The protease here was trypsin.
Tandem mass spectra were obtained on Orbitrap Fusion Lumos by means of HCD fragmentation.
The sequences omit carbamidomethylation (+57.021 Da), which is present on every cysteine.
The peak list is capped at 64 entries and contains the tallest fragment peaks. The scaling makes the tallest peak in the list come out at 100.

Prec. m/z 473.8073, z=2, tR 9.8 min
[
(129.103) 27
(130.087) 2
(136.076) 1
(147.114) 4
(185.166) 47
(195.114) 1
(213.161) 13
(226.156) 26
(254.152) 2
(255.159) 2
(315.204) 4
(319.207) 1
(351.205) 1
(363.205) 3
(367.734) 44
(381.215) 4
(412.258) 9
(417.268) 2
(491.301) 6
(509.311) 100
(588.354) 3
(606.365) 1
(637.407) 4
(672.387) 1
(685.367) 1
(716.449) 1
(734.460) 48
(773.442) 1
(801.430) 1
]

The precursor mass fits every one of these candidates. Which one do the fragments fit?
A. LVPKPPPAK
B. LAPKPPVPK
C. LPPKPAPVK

Answer: A
For the b and y ions, the match counts are 11 for A, 2 for B and 2 for C.

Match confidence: very high, 99%
Explained peaks: 129.103 [y1-H2O]; 130.087 [y1-NH3]; 147.114 [y1]; 185.166 [a2]; 195.114 [int(PP)]; 213.161 [b2]; 226.156 [int(PK)]; 255.159 [y5++]; 315.204 [y3]; 319.207 [y6++]; 363.205 [int(PPPA)]; 367.734 [y7++]; 412.258 [y4]; 417.268 [y8++]; 509.311 [y5]; 588.354 [int(PKPPPA)]; 637.407 [y6]; 734.460 [y7]